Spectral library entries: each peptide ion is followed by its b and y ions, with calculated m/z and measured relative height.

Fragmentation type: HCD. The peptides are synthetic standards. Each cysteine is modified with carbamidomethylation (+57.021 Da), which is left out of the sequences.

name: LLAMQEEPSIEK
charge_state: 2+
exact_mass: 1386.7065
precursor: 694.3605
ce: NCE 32
moz: [1274.630, 1161.546, 1090.509, 959.468, 831.409, 702.367, 686.354, 573.324, 557.312, 545.758, 480.238, 476.271, 429.253, 389.239, 298.213, 276.155, 227.175, 147.113]
rel_int: [0.040, 0.650, 0.350, 0.310, 0.450, 0.200, 0.030, 1.000, 0.010, 0.050, 0.050, 0.060, 0.020, 0.070, 0.600, 0.140, 1.000, 0.170]
annotation: ["y11+", "y10+", "y9+", "y8+", "y7+", "y6+", "b6+", "y5+", "b5+", "y9++", "y8++", "y4+", "b4+", "y3+", "b3+", "y2+", "b2+", "y1+"]

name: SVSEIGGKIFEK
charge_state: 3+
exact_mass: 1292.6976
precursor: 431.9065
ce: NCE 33
moz: [891.530, 778.446, 721.424, 664.403, 554.306, 536.308, 510.790, 446.269, 423.224, 389.727, 361.216, 276.155, 187.108, 147.113]
rel_int: [0.450, 1.000, 0.170, 0.050, 0.210, 0.170, 0.050, 0.340, 0.350, 0.200, 0.060, 0.140, 0.370, 0.370]
annotation: ["y8+", "y7+", "y6+", "y5+", "y10++", "y4+", "y9++", "y8++", "y3+", "y7++", "y6++", "y2+", "b2+", "y1+"]

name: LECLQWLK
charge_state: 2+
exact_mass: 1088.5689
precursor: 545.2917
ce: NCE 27
moz: [976.492, 943.471, 847.449, 687.419, 644.307, 574.335, 516.249, 488.750, 446.276, 424.228, 403.165, 260.197, 243.134, 147.113]
rel_int: [0.260, 0.020, 1.000, 0.200, 0.020, 0.160, 0.020, 0.040, 0.160, 0.160, 0.140, 0.070, 0.460, 0.140]
annotation: ["y7+", "b7+", "y6+", "y5+", "b5+", "y4+", "b4+", "y7++", "y3+", "y6++", "b3+", "y2+", "b2+", "y1+"]

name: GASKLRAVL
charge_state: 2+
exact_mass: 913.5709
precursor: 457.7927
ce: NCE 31
moz: [786.520, 699.488, 571.393, 458.309, 457.277, 429.282, 393.763, 392.245, 350.247, 231.170, 132.102, 129.066]
rel_int: [0.700, 0.420, 1.000, 0.930, 0.210, 0.140, 0.550, 0.180, 0.110, 0.110, 0.360, 0.220]
annotation: ["y7+", "y6+", "y5+", "y4+", "b5+", "y8++", "y7++", "b8++", "y6++", "y2+", "y1+", "b2+"]

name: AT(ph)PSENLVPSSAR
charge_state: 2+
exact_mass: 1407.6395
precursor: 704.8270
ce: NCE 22
moz: [1156.596, 1059.543, 972.511, 892.381, 843.468, 793.313, 729.425, 669.308, 616.341, 578.801, 517.273, 437.143, 253.058, 175.119]
rel_int: [0.050, 0.020, 0.050, 0.150, 0.120, 0.030, 0.060, 0.020, 0.190, 0.950, 1.000, 0.020, 0.040, 0.020]
annotation: ["y11+", "y10+", "y9+", "b8+", "y8+", "b7+", "y7+", "y12++", "y6+", "y11++", "y5+", "b4+", "b2+", "y1+"]

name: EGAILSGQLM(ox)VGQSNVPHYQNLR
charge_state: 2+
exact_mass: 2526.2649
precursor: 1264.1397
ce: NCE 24
moz: [1600.800, 1412.703, 1079.047, 1022.505, 927.480]
rel_int: [0.375, 0.250, 0.125, 0.125, 1.000]
annotation: ["b16+", "y12+", "y19++", "y18++", "y7+"]

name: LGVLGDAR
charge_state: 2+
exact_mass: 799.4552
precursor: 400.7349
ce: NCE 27
moz: [687.378, 630.357, 531.289, 418.204, 361.183, 315.682, 270.181, 266.148, 246.156, 175.119, 171.113]
rel_int: [0.840, 0.220, 1.000, 0.700, 0.040, 0.030, 0.360, 0.030, 0.760, 0.040, 0.240]
annotation: ["y7+", "y6+", "y5+", "y4+", "y3+", "y6++", "b3+", "y5++", "y2+", "y1+", "b2+"]

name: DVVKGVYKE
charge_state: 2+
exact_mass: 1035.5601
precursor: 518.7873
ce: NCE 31
moz: [889.514, 822.472, 761.419, 723.404, 598.356, 595.309, 538.287, 499.287, 461.274, 445.261, 442.266, 439.219, 411.740, 362.205, 314.171, 276.155, 215.103, 148.060]
rel_int: [0.120, 0.650, 0.500, 0.760, 0.440, 0.720, 0.050, 0.130, 0.200, 0.040, 0.060, 0.260, 0.540, 0.120, 0.220, 0.490, 1.000, 0.400]
annotation: ["b8+", "y7+", "b7+", "y6+", "b6+", "y5+", "y4+", "b5+", "y8++", "b8++", "b4+", "y3+", "y7++", "y6++", "b3+", "y2+", "b2+", "y1+"]

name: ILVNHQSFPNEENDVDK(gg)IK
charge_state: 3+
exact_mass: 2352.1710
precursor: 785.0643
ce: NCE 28
moz: [1414.681, 1317.628, 1279.643, 1203.585, 1150.600, 1120.551, 1074.543, 1064.009, 1014.474, 957.453, 945.500, 939.505, 831.457, 819.381, 792.436, 716.430, 707.844, 705.404, 659.318, 640.325, 617.362, 577.346, 575.804, 502.335, 260.197, 227.175, 147.113]
rel_int: [0.130, 0.110, 0.100, 0.180, 0.120, 0.090, 0.360, 0.120, 0.070, 0.100, 0.530, 1.000, 0.330, 0.070, 0.250, 0.270, 0.800, 0.130, 0.060, 0.120, 0.350, 0.090, 0.080, 0.150, 0.110, 0.290, 0.150]
annotation: ["y11+", "y10+", "b11+", "y9+", "b10+", "y18++", "y8+", "y17++", "y16++", "y15++", "y7+", "b8+", "y6+", "b14++", "b7+", "y5+", "y11++", "b6+", "y10++", "b11++", "y4+", "b5+", "b10++", "y3+", "y2+", "b2+", "y1+"]

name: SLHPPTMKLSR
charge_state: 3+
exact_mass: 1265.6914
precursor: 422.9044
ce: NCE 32
moz: [929.524, 832.471, 735.418, 634.370, 533.795, 503.330, 465.265, 435.235, 416.739, 375.235, 368.213, 338.182, 262.151, 252.169, 201.123, 175.119]
rel_int: [0.070, 0.370, 0.160, 0.150, 0.040, 0.240, 1.000, 0.030, 0.470, 0.390, 0.050, 0.220, 0.140, 0.020, 0.080, 0.270]
annotation: ["y8+", "y7+", "y6+", "y5+", "y9++", "y4+", "y8++", "b4+", "y7++", "y3+", "y6++", "b3+", "y2+", "y4++", "b2+", "y1+"]

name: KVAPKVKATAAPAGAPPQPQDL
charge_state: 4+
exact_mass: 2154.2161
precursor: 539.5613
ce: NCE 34
moz: [1361.826, 1065.678, 994.641, 842.499, 822.556, 794.404, 729.943, 697.352, 681.417, 645.898, 623.424, 617.388, 581.869, 533.343, 524.355, 497.824, 486.965, 472.240, 454.614, 430.935, 411.927, 396.261, 388.248, 375.187, 299.208, 247.129, 228.171, 132.102]
rel_int: [0.137, 0.151, 0.041, 0.082, 0.014, 0.699, 0.055, 0.096, 1.000, 0.699, 0.082, 0.055, 0.068, 0.876, 0.137, 0.055, 0.014, 0.726, 0.096, 0.123, 0.055, 0.055, 0.192, 0.055, 0.315, 0.671, 0.123, 0.561]
annotation: ["b15+", "b11+", "b10+", "b18++", "b8+", "y7+", "b16++", "y6+", "b15++", "b14++", "b6+", "b13++", "b12++", "b11++", "b5+", "b10++", "b16+++", "y4+", "b15+++", "b14+++", "b13+++", "b4+", "b12+++", "y3+", "b3+", "y2+", "b2+", "y1+"]

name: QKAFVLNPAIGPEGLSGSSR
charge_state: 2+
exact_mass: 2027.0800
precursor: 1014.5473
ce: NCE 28
moz: [1771.934, 1700.897, 1553.828, 1454.760, 1341.676, 1227.633, 1139.657, 1130.580, 1082.636, 1059.543, 969.552, 950.518, 946.459, 889.437, 801.462, 687.419, 663.342, 574.335, 493.237, 475.266, 406.204, 328.198, 257.161, 175.119]
rel_int: [0.033, 0.033, 0.055, 0.253, 0.385, 1.000, 0.044, 0.066, 0.187, 0.132, 0.044, 0.022, 0.681, 0.143, 0.242, 0.110, 0.077, 0.099, 0.055, 0.055, 0.022, 0.132, 0.044, 0.022]
annotation: ["y18+", "y17+", "y16+", "y15+", "y14+", "y13+", "b11+", "y12+", "b10+", "y11+", "b9+", "y19++", "y10+", "y9+", "b7+", "b6+", "y7+", "b5+", "y5+", "b4+", "y4+", "b3+", "b2+", "y1+"]

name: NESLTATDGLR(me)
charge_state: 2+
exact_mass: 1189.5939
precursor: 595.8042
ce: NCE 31
moz: [947.516, 860.484, 747.400, 646.352, 616.294, 575.315, 545.257, 474.267, 444.209, 359.240, 331.125, 302.219, 244.093, 189.135]
rel_int: [0.780, 0.400, 1.000, 0.490, 0.010, 0.310, 0.010, 0.080, 0.020, 0.300, 0.180, 0.090, 0.540, 0.170]
annotation: ["y9+", "y8+", "y7+", "y6+", "b6+", "y5+", "b5+", "y4+", "b4+", "y3+", "b3+", "y2+", "b2+", "y1+"]